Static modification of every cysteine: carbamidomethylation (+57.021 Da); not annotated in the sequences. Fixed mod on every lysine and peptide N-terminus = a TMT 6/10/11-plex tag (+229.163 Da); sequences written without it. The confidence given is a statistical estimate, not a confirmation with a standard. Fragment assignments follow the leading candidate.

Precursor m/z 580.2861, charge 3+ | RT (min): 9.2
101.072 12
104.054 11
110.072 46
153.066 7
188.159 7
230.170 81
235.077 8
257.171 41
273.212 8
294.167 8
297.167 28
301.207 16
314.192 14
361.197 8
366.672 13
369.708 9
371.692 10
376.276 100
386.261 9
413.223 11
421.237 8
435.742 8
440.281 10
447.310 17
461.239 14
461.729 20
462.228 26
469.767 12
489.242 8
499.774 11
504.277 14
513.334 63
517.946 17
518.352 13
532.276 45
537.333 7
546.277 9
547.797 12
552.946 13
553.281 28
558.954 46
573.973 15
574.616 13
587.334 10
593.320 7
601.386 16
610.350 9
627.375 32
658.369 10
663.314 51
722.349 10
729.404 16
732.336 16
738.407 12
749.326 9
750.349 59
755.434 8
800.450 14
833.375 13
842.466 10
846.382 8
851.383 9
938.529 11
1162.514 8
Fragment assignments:
  376.276 y1
  513.334 y2
  257.171 y2 2+
  627.375 y3
  314.192 y3 2+
  755.434 y4
  842.466 y5
  301.207 b1
  461.239 b2
  532.276 b3
  663.314 b4
  750.349 b5
  610.350 y3-NH3
  738.407 y4-NH3
  369.708 y4-NH3 2+
  413.223 y5-NH3 2+
  732.336 b5-H2O
  1162.514 b9-CH4SO
  273.212 a1
  504.277 a3
  722.349 a5
  558.954 parent-CH4SO 3+
  574.616 parent-NH3 3+
  101.072 imm. Q
  104.054 imm. M
  110.072 imm. H
  230.170 whole tag
Peptide: ACAMSM[Oxidation]SQNHK
Probability: 0.99
Chemical formula: C64[13C]8H121N19[15N]2O22S3 | Monoisotopic mass: 1737.8366 Da | Error: -0.1 ppm | Source protein: aldose reductase (AKR1B1, A0A8V0YJV4) | Protein's organism: Gallus gallus | Measured neutral mass: 1737.836 Da

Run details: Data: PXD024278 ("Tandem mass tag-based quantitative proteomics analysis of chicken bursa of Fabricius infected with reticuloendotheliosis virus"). Sample species: Gallus gallus. Conditions of this sample: strain: specific-pathogen-free chicken; material: bursa of Fabricius; fraction: 8. For digestion, trypsin was used. MS instrument: Q Exactive Plus | fragmentation: HCD.